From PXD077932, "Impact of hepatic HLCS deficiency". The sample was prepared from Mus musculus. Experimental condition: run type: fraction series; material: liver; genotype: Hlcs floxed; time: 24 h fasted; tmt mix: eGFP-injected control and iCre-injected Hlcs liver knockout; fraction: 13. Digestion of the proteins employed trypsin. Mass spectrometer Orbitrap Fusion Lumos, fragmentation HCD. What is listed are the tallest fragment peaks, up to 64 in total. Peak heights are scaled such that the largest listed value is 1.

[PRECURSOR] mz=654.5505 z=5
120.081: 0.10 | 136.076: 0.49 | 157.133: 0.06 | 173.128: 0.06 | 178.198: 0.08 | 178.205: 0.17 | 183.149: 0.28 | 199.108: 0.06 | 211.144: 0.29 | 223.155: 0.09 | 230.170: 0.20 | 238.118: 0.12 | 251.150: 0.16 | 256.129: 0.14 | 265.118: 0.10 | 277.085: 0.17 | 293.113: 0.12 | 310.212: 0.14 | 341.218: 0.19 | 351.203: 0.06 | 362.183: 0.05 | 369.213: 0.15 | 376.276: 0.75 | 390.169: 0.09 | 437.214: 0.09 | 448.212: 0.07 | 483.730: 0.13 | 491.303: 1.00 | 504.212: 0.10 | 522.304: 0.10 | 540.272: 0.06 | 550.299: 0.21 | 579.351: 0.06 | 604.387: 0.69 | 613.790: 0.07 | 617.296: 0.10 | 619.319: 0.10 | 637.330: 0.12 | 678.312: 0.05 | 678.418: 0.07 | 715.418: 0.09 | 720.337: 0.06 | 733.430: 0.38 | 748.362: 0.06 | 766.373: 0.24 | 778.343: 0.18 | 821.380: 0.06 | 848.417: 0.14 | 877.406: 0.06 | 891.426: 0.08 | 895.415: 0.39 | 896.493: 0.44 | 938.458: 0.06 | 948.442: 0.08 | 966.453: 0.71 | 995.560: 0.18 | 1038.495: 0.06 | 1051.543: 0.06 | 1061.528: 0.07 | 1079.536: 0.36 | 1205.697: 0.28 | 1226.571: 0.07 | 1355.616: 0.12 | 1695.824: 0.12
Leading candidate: HLEGLSEEAIM[+15.9949]ELNLPTGIPIVYELDK[+229.1629], very high
PTMs: oxidation on M11 and a TMT 6/10/11-plex tag on K27
Elemental formula: C144[13C]4H239N32[15N]O47S
Theoretical neutral mass: 3267.7151 Da
Mass error: +0.3 ppm
Explained intensity: 90%
Cleavages seen: 18 of 26
From protein: Phosphoglycerate mutase 1 (Pgam1, Q9DBJ1)
Position in protein: 196-222
Observed mass: 3267.716 Da
Peaks accounted for:
y2: 491.30
y1: 376.28
b9: 966.45
y3: 604.39
Y immonium: 136.08
y5: 896.49
b8: 895.42
y4: 733.43
b10: 1079.54
int LP: 211.14
y8: 1205.70
int LP-CO: 183.15
b7: 766.37
b5: 550.30
cleaved tag: 230.17
int LNL: 341.22
y6: 995.56
int M[+15.9949]E: 277.09
b2: 251.15
int LPTG: 369.21
b15++: 848.42
int PTG: 256.13
int PIV: 310.21
b9++: 483.73
int PTG-H2O: 238.12
b6: 637.33
int YE: 293.11
b15: 1695.82
b12: 1355.62
b6-H2O: 619.32
a5: 522.30
int YE-CO: 265.12
int M[+15.9949]ELN: 504.21
y4-H2O: 715.42
a2: 223.16
b4: 437.21
int IM[+15.9949]E: 390.17
b9-H2O: 948.44
b11++: 613.79
b11: 1226.57
b10-H2O: 1061.53
b8++: 448.21
a10: 1051.54
int PT: 199.11
b10++: 540.27
b7-H2O: 748.36
b17-H2O++: 938.46
int PTGIPI: 579.35
b8-H2O: 877.41
b12++: 678.31
b3-H2O: 362.18